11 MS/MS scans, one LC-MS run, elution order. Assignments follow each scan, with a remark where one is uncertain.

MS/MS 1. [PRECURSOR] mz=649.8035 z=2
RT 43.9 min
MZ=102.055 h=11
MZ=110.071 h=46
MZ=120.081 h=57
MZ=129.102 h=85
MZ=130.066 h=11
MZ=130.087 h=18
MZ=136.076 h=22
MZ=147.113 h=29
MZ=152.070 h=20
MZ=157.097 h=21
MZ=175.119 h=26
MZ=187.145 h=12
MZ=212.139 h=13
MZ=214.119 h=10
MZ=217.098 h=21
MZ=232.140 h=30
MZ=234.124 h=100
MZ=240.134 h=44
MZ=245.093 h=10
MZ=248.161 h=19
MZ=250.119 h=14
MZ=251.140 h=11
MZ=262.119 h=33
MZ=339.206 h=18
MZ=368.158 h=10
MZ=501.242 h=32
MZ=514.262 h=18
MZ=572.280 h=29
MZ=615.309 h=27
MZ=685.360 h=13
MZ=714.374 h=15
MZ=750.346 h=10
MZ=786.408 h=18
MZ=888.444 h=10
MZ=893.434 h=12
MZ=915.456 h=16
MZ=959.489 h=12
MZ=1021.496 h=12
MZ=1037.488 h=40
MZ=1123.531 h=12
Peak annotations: no ion series assigned
Best hit: no confident match

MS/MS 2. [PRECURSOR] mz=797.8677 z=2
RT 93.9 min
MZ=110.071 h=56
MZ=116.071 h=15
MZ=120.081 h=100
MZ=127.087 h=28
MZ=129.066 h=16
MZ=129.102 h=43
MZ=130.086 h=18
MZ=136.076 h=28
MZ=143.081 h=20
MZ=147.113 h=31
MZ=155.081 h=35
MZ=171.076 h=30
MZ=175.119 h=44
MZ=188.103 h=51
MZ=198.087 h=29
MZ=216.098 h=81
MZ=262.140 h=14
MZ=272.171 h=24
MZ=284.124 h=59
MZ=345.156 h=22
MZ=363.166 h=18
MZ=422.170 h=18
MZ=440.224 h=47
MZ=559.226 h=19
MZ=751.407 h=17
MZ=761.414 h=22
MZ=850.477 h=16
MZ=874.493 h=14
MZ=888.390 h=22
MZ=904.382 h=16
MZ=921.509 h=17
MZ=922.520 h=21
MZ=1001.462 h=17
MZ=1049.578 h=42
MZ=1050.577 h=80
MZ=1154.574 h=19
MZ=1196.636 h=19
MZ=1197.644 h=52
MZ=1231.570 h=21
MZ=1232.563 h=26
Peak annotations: no ion series assigned
Best hit: no confident match

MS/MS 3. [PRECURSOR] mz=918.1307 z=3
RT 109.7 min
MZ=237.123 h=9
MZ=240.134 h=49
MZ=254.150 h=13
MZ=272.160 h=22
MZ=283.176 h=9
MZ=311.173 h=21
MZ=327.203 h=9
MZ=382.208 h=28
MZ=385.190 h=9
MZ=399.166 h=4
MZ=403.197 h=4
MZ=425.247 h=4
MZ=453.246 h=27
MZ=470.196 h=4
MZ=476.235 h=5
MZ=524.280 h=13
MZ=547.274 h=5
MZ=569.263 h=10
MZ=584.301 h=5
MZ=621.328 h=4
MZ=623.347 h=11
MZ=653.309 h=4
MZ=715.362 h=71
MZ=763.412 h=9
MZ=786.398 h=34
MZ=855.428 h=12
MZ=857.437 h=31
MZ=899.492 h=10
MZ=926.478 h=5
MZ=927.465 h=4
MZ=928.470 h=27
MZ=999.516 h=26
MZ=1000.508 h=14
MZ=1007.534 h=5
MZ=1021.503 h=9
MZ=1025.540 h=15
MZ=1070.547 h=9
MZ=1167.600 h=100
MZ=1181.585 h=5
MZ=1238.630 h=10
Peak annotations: {"1167.600": "y13", "715.362": "y7", "240.134": "AAP internal", "786.398": "y8", "857.437": "y9", "382.208": "PAAAA internal", "453.246": "PAGGAV internal", "928.470": "y10", "999.516": "y11", "272.160": "b3", "311.173": "AAPA internal", "1025.540": "b12", "254.150": "b3-H2O", "855.428": "b10", "1238.630": "y14", "385.190": "b4-H2O", "1070.547": "y12", "547.274": "y5", "926.478": "b11", "584.301": "y13 2+", "1007.534": "b12-H2O", "476.235": "y4", "403.197": "b4"}
Best hit: LASMPAGGAVAVSAGGGSAAPAAAAAPAAAEEK as its M+2 isotope
Est. probability: 0.90
Chemical formula: C116H192N34O41S | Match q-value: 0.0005

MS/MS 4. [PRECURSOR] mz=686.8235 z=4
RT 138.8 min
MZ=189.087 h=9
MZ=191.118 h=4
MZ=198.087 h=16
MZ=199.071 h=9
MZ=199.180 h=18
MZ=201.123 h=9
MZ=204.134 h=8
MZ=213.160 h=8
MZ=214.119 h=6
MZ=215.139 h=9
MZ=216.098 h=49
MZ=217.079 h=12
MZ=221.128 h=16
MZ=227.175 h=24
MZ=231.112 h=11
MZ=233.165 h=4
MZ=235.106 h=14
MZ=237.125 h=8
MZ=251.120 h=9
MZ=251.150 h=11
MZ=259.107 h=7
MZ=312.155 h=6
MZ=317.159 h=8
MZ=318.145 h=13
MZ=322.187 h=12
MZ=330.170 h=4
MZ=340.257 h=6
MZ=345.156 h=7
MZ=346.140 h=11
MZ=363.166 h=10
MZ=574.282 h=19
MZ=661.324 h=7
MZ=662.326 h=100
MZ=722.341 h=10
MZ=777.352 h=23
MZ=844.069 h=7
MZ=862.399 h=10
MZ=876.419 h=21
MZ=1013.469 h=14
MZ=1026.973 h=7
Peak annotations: {"662.326": "y5", "216.098": "b2", "777.352": "y6", "876.419": "y7", "198.087": "b2-H2O", "235.106": "FS internal", "322.187": "y2", "346.140": "b3-NH3", "251.150": "LH internal", "363.166": "b3", "199.071": "b2-NH3", "201.123": "LS internal", "345.156": "b3-H2O", "312.155": "VDP internal"}
Best hit: NTFSQLSELHC(cam)DK(cm)LHVDPENFR
Est. probability: 0.35

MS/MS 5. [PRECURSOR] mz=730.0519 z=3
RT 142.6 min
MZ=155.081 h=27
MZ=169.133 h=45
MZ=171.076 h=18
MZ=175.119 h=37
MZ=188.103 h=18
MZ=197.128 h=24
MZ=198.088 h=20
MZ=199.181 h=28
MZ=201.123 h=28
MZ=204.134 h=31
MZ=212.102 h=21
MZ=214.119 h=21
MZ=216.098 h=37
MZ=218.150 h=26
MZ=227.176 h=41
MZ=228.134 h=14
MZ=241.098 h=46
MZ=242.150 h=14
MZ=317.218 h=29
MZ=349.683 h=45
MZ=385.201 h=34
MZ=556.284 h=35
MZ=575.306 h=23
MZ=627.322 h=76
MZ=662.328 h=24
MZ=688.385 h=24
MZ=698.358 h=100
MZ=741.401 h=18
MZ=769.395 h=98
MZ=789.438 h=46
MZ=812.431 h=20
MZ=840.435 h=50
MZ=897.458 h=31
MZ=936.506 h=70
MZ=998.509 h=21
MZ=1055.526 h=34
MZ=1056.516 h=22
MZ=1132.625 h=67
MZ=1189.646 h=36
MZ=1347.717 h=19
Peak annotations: {"698.358": "b8", "769.395": "b9", "627.322": "b7", "936.506": "y8", "1132.625": "y10", "840.435": "b10", "789.438": "y7", "169.133": "PV-CO internal", "349.683": "b8 2+", "216.098": "GTG internal", "1189.646": "y11", "556.284": "b6", "1055.526": "b13", "385.201": "b9 2+", "897.458": "b11", "317.218": "y3", "201.123": "y2-NH3", "155.081": "GP internal", "218.150": "y2", "197.128": "PV internal", "688.385": "y6", "575.306": "y5", "214.119": "AAA internal", "998.509": "b12", "198.088": "GTG-H2O internal", "1347.717": "y13", "741.401": "a9"}
Best hit: RGEAAAAAAAGTGPVFTLEEVAK as its M+1 isotope
Est. probability: 0.99
Chemical formula: C95H155N27O32 | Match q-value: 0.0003

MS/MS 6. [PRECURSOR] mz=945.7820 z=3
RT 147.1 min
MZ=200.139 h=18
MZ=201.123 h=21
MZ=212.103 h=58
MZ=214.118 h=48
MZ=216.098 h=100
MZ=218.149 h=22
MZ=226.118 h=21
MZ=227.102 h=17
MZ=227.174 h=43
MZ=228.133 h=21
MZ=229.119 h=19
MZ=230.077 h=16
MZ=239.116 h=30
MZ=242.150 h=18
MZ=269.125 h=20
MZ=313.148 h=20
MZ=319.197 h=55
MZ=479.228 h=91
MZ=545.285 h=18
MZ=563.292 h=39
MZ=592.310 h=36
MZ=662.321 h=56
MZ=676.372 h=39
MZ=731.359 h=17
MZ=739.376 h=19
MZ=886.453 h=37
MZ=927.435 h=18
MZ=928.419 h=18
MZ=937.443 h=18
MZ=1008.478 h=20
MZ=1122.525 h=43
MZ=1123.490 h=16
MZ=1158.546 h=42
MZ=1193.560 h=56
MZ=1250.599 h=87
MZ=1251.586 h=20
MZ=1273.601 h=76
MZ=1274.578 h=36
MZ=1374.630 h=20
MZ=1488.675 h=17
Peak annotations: {"216.098": "NT internal", "479.228": "y4", "212.103": "PN internal", "1193.560": "y22 2+", "319.197": "y3", "1122.525": "b22 2+", "227.174": "IL internal", "1158.546": "y10", "563.292": "b6", "676.372": "b7", "886.453": "y7", "592.310": "y5", "239.116": "b2", "218.149": "y2", "201.123": "y2-NH3", "226.118": "AGP internal", "313.148": "PNT internal", "1251.586": "b13", "269.125": "GPN internal", "739.376": "y6", "229.119": "LS(fo) internal", "200.139": "y2-H2O", "545.285": "b6-H2O"}
Best hit: HTGPGILS(fo)M(ox)ANAGPNTNGSQFFIC(cam)TAK
Est. probability: 0.35

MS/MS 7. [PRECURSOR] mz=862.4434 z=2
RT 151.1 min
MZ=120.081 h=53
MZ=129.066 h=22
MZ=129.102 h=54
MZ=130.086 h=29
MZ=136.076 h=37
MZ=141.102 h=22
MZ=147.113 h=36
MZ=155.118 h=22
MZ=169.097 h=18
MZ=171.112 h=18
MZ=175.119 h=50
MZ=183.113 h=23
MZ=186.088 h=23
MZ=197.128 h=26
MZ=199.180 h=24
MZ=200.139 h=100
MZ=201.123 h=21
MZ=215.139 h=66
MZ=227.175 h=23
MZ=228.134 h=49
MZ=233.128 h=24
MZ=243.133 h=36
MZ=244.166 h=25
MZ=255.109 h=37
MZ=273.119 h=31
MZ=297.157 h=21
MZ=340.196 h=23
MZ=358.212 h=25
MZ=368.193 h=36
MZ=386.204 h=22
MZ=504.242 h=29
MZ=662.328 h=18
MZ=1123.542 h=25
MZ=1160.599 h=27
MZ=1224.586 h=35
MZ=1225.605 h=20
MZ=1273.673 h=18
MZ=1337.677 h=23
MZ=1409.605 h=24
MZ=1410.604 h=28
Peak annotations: {"129.102": "y1-H2O", "120.081": "imm(F)", "255.109": "b4-H2O", "368.193": "b5-H2O", "147.113": "y1", "1224.586": "y11", "273.119": "b4", "130.086": "y1-NH3", "504.242": "FDQL internal", "1160.599": "y11-CH4SO", "244.166": "y2", "1123.542": "y10", "186.088": "b3", "1337.677": "y12", "129.066": "b2", "386.204": "b5", "1273.673": "y12-CH4SO"}
Best hit: AGGSILTFDQLAM(ox)ASPK as its M+1 isotope
Est. probability: 0.99
Chemical formula: C75H123N19O25S | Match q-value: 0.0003

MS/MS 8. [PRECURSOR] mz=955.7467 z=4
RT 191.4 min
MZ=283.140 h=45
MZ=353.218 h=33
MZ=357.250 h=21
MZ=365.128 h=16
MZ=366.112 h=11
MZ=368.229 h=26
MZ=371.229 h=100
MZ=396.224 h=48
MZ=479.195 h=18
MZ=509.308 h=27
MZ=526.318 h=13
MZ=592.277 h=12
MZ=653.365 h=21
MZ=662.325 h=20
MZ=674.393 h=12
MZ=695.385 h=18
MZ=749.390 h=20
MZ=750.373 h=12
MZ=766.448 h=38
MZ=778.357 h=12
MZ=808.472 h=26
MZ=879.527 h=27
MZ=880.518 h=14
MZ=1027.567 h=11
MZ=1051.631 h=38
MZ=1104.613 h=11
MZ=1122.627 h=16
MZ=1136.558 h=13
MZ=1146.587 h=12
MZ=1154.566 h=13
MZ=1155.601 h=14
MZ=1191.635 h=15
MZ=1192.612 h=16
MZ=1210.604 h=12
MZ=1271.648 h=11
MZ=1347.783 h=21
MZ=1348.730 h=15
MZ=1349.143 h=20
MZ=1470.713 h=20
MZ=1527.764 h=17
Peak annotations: {"371.229": "b3", "396.224": "IPAN internal", "283.140": "PAN internal", "1051.631": "y9", "766.448": "b7", "353.218": "b3-H2O", "879.527": "b8", "509.308": "PANII internal", "357.250": "y3", "1347.783": "y12", "653.365": "b6", "695.385": "PTHFLV internal", "1527.764": "b13", "1154.566": "b30 3+", "526.318": "y9 2+", "674.393": "y12 2+"}
Best hit: KEIPANIIFEDEQC(cam)LAFHDISPQAPTHFLVIPK as its M+2 isotope
Est. probability: 0.80
Competing matches: KEIPANIIFEDEQ(deam)C(cam)LAFHDISPQAPTHFLVIPK as its M+1 isotope (0.05)

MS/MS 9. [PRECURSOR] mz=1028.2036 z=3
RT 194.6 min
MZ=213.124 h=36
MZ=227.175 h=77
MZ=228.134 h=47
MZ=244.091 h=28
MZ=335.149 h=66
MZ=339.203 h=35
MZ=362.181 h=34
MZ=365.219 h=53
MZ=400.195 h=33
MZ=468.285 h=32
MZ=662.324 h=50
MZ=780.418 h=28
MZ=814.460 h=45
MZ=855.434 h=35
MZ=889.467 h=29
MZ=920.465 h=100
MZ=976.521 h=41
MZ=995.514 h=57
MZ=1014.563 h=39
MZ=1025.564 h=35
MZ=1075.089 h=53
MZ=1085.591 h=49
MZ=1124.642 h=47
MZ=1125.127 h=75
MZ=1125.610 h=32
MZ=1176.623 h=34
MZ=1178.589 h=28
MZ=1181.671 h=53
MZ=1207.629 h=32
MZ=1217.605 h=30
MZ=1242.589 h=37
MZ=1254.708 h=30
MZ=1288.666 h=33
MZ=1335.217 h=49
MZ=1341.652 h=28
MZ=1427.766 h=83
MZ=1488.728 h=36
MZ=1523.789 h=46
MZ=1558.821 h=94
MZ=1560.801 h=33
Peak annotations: {"920.465": "y7", "1558.821": "y12", "335.149": "y2", "1085.591": "y17 2+", "1523.789": "b15", "855.434": "b9", "1176.623": "y9", "244.091": "GEG internal"}
Best hit: GVQDAVVGEGTHFLIPWVQKPIIFDC(cam)R as its M+1 isotope
Est. probability: 0.60

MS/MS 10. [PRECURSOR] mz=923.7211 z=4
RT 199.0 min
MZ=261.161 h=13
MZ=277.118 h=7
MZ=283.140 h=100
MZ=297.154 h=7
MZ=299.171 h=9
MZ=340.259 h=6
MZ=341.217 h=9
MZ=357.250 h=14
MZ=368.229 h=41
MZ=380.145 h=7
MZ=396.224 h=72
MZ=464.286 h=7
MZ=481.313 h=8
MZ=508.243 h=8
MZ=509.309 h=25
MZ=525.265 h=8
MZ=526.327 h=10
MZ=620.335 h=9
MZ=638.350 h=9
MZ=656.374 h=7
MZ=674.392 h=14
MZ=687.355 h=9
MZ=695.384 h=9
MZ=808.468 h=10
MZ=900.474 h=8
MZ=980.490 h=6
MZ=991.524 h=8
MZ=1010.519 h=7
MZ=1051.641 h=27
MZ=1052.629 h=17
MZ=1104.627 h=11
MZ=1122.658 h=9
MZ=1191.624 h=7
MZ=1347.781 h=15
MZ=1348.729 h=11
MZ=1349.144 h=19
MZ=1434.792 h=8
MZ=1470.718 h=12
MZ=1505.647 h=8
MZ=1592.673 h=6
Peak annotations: {"283.140": "PAN internal", "396.224": "IPAN internal", "1051.641": "y9", "509.309": "PANII internal", "1347.781": "y12", "674.392": "y12 2+", "357.250": "y3", "526.327": "y9 2+", "620.335": "b6-H2O", "299.171": "ANI internal", "341.217": "NII internal", "638.350": "b6", "695.384": "PTHFLV internal", "1122.658": "y10", "525.265": "b5", "508.243": "b5-NH3", "1434.792": "y13", "1010.519": "b9-NH3", "297.154": "PQA internal", "656.374": "PANIIF internal", "980.490": "y25 3+"}
Best hit: EIPANIIFEDEQC(cam)LAFHDISPQAPTHFLVIPK as its M+2 isotope
Est. probability: 0.60
Competing matches: EIPANIIFEDEQ(deam)C(cam)LAFHDISPQAPTHFLVIPK as its M+1 isotope (0.30)

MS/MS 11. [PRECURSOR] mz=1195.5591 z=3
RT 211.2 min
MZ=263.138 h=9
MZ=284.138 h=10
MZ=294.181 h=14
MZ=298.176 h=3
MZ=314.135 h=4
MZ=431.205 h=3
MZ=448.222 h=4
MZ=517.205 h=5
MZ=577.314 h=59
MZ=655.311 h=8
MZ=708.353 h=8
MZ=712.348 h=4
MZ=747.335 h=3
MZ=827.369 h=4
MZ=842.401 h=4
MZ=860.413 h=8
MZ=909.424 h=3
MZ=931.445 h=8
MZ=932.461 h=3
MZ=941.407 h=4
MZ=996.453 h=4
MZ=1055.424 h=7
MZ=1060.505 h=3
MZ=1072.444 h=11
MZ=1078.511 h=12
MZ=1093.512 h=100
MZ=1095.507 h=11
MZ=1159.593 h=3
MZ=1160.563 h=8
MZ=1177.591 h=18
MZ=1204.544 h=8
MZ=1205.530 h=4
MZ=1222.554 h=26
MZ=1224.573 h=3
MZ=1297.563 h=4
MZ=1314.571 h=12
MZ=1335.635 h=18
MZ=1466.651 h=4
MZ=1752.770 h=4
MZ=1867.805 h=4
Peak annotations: {"1093.512": "y9", "577.314": "y4", "1222.554": "y10", "1177.591": "b11", "1335.635": "y11", "294.181": "y2", "1078.511": "b10", "284.138": "PW internal", "708.353": "y5", "931.445": "b9", "860.413": "b8", "1160.563": "b11-NH3", "1204.544": "y21 2+", "517.205": "PSSNM internal", "314.135": "PDT internal", "842.401": "b8-H2O", "996.453": "y8", "1867.805": "y16", "448.222": "b4", "1752.770": "y15", "1205.530": "y10-NH3", "1159.593": "b11-H2O", "909.424": "y7", "298.176": "PIS internal", "1060.505": "b10-H2O", "431.205": "PWF internal"}
Best hit: IGYNPDTVAFVPISGWN(deam)GDNMLEPSSNMPWFK
Est. probability: 0.60
Competing matches: IGYNPDTVAFVPISGWNGDNMLEPSSNMPWFK as its M+1 isotope (0.25)

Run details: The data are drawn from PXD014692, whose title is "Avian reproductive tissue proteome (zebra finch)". Biological source: Taeniopygia guttata. The study characterises the germline-restricted chromosome (GRC) of the zebra finch and tests whether GRC-linked gene paralogs are translated. Testes from seven males and ovaries from two females were analysed by gel-fractionated shotgun proteomics, searching for peptides specific to GRC-linked versus autosomal paralogs. Gonads dounced in RIPA buffer, 150 µg protein run on NuPAGE gel, 4 molecular-weight fractions per sample, in-gel trypsin digestion, StageTip desalting; EASY-nLC 1200 C18 215-min gradient, Q Exactive HF Top20 DDA, MaxQuant LFQ. Experimental condition: run type: fraction series; extract: RIPA buffer protein extract, SDS-PAGE in-gel tryptic digest. Proteins were subjected to digestion with trypsin. Dissociation method: HCD.